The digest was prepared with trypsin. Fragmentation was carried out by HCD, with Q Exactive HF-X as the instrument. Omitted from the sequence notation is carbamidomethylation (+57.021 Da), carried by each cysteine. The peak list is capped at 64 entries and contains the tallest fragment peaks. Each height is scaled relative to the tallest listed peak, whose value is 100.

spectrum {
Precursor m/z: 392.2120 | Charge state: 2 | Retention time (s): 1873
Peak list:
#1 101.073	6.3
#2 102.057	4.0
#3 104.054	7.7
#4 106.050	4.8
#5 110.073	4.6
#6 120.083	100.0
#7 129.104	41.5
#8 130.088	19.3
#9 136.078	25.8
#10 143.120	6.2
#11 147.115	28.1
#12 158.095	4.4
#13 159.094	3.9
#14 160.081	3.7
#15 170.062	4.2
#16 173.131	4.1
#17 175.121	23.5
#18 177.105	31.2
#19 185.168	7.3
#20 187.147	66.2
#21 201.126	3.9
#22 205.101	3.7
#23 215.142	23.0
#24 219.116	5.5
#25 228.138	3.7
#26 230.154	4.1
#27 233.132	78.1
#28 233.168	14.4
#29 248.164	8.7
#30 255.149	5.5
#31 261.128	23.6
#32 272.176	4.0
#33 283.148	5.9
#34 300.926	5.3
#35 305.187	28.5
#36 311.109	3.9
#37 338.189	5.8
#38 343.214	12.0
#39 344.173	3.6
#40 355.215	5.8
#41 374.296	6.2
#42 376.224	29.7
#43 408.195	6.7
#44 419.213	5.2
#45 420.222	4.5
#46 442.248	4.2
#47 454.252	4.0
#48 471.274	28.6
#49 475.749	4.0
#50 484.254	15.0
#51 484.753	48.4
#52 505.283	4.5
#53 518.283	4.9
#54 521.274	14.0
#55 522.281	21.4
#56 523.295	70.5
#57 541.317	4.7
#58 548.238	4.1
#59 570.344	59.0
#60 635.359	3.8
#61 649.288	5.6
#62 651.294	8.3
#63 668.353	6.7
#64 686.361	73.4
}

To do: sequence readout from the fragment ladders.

Charge 2+ and m/z 392.2120 put the neutral mass of the precursor at 782.409 Da.

In the y series, reading runs from the C-terminus and begins at water plus a proton (19.018):
y1 147.115: +128.097 = K
y2 248.164: +101.049 = T
y3 305.187: +57.023 = G
y4 376.224: +71.037 = A
y5 523.295: +147.071 = F
y6 686.361: +163.066 = Y
Difference between MH+ and the last y ion: 97.06 = P

b ladder (N-terminus first), start = proton (1.007):
b2 261.128: +260.121 = possibly L/I + M(+15.99), or P + Y (order not shown)
b3 408.195: +147.067 = F

It matches PYFAGTK, which is 782.396 Da by calculation.

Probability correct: 99%
Peak assignments: 120.083 [imm. F], 129.104 [y1-18], 130.088 [y1-17], 136.078 [imm. Y], 147.115 [y1], 219.116 [int FA], 230.154 [y2-18], 233.132 [a2], 248.164 [y2], 261.128 [b2], 305.187 [y3], 376.224 [y4], 408.195 [b3], 505.283 [y5-18], 523.295 [y5], 668.353 [y6-18], 686.361 [y6]